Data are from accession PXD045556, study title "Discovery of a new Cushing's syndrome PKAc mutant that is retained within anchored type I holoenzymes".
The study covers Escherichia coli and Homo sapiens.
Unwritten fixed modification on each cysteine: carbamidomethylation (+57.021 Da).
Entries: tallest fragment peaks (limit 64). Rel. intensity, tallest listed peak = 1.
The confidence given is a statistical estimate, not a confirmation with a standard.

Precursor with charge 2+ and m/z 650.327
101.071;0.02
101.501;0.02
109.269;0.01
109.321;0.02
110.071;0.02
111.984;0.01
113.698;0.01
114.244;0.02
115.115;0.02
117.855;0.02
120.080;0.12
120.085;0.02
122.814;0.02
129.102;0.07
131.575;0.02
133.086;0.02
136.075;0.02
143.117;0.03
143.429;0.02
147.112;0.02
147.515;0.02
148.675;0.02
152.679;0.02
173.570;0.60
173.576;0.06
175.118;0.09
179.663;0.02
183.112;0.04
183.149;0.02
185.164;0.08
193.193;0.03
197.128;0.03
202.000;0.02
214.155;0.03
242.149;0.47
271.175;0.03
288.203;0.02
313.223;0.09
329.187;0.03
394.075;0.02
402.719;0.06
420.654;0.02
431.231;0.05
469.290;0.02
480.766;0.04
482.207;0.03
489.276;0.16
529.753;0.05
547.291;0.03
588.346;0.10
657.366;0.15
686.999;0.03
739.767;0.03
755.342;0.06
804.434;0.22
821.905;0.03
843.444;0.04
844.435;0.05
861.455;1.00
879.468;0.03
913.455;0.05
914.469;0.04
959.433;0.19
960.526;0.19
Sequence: AGLVGFS[Phospho]VSNLR (very high, 99%)
Elemental formula: C54H91N16O19P
Bonds covered: 7 of 11
Identified fragments: 101.071 (a2) | 120.080 (imm(F)) | 175.118 (y1) | 214.155 (a3) | 242.149 (b3) | 271.175 (y2-NH3) | 288.203 (y2) | 329.187 (y6-H3PO4^2) | 402.719 (y7-H3PO4^2) | 431.231 (y8-H3PO4^2) | 480.766 (y9-H3PO4^2) | 489.276 (y4) | 529.753 (y9^2) | 588.346 (y5) | 657.366 (y6-H3PO4) | 755.342 (y6) | 804.434 (y7-H3PO4) | 861.455 (y8-H3PO4) | 914.469 (b10-H3PO4) | 959.433 (y8) | 960.526 (y9-H3PO4)